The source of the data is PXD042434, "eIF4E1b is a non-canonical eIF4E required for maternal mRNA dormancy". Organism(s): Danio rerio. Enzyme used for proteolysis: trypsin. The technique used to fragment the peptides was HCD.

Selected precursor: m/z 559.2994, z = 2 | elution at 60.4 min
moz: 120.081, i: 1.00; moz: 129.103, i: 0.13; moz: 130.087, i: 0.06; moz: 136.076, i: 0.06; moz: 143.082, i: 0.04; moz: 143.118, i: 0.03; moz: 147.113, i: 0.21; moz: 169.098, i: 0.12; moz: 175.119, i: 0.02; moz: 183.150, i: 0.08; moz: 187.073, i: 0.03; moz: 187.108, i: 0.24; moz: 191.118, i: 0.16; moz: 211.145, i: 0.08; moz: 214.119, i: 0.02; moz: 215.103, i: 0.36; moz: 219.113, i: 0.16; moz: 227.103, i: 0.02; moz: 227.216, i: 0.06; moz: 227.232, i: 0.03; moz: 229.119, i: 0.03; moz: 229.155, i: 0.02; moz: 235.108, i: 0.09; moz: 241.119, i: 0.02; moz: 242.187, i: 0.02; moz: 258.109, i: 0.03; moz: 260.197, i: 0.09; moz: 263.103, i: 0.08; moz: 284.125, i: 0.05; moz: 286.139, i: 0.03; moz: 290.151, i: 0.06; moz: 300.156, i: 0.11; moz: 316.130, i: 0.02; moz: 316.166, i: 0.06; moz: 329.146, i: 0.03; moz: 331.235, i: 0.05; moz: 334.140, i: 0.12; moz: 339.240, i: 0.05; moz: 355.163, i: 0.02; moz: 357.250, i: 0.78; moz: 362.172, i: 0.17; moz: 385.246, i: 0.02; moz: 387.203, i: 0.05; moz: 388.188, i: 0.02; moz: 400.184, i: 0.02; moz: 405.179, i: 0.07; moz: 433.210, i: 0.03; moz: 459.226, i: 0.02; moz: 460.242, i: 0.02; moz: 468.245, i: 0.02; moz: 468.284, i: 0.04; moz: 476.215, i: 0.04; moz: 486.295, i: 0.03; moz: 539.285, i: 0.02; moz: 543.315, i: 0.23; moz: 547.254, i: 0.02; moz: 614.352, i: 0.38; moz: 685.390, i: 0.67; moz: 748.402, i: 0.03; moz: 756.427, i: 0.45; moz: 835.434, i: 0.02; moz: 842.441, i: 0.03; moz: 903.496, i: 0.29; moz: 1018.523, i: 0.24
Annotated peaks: 147.11 -> y1 | 260.20 -> y2 | 357.25 -> y3 | 486.30 -> y4 | 543.32 -> y5 | 614.35 -> y6 | 685.39 -> y7 | 756.43 -> y8 | 903.50 -> y9 | 1018.52 -> y10 | 215.10 -> b2 | 362.17 -> b3 | 433.21 -> b4 | 129.10 -> y1-H2O | 130.09 -> y1-NH3 | 242.19 -> y2-H2O | 339.24 -> y3-H2O | 468.28 -> y4-H2O | 187.11 -> a2 | 143.08 -> int AA | 183.15 -> int PL-CO | 187.07 -> int GE | 191.12 -> int FA-CO | 211.15 -> int PL | 214.12 -> int AAA | 219.11 -> int FA | 227.10 -> int EP | 235.11 -> int DF-CO | 258.11 -> int AGE | 263.10 -> int DF | 284.13 -> int GEP | 290.15 -> int FAA | 329.15 -> int AAGE | 334.14 -> int DFA | 355.16 -> int AGEP | 405.18 -> int DFAA | 120.08 -> immonium F
Top candidate: VDFAAAGEPLK
Match confidence: 99%
Elemental formula: C51H80N12O16; Theoretical neutral mass: 1116.5815 Da; Mass error: +2.4 ppm; Bonds covered: 10 of 10; Protein match: Cytochrome b-c1 complex subunit 2, mitochondrial (uqcrc2b, Q6IQ59); Location: 23-33; Neutral mass: 1116.584 Da